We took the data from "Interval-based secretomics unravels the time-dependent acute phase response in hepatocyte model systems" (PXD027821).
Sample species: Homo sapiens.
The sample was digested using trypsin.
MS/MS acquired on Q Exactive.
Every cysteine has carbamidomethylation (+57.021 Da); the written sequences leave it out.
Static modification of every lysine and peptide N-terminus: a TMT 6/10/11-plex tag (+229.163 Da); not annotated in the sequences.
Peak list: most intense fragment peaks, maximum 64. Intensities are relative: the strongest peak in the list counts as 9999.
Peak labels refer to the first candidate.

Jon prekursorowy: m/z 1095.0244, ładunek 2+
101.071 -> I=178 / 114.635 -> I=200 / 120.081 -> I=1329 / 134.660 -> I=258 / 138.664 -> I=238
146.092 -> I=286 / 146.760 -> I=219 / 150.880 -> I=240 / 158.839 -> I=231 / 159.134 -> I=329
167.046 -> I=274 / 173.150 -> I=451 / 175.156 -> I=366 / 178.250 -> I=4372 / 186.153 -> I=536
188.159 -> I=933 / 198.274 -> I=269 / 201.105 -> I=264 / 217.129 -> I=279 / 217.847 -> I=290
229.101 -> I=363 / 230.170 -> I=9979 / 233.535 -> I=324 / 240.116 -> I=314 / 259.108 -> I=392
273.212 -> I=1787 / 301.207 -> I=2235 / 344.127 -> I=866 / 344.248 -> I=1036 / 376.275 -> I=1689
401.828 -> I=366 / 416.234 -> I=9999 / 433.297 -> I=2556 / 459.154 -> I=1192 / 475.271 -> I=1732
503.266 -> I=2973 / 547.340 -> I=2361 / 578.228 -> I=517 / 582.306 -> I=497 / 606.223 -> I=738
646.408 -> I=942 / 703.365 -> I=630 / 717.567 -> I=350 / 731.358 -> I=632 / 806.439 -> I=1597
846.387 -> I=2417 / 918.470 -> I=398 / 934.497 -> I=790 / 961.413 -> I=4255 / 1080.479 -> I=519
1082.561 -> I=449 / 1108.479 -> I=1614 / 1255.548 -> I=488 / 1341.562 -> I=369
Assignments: 376.28 (y(1)) | 433.30 (y(2)) | 547.34 (y(3)) | 646.41 (y(4)) | 806.44 (y(5)) | 934.50 (y(6)) | 301.21 (b(1)) | 416.23 (b(2)) | 503.27 (b(3)) | 731.36 (b(5)) | 846.39 (b(6)) | 961.41 (b(7)) | 1108.48 (b(8)) | 1255.55 (b(9)) | 582.31 (b(4)-18) | 273.21 (a(1)) | 475.27 (a(3)) | 703.37 (a(5)) | 1080.48 (a(8)) | 201.11 (int. PM-28) | 229.10 (int. PM) | 344.13 (int. PMD) | 459.15 (int. PMDD) | 606.22 (int. PMDDF) | 101.07 (imm. Q) | 120.08 (imm. F) | 230.17 (tag ion)
Likeliest peptide: ADSPMDDFFQCVNGK
Est. probability: 99%
Other possibilities: nothing close
Mods: only the fixed ones
Formula: C89[13C]8H147N21[15N]2O30S2
Calculated monoisotopic mass: 2188.0335 Da
Share of listed intensity explained: 79%
Cleavages seen: 13 of 14
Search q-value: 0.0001
Measured neutral mass: 2188.034 Da
Residues whose order the peaks leave open: P4-M5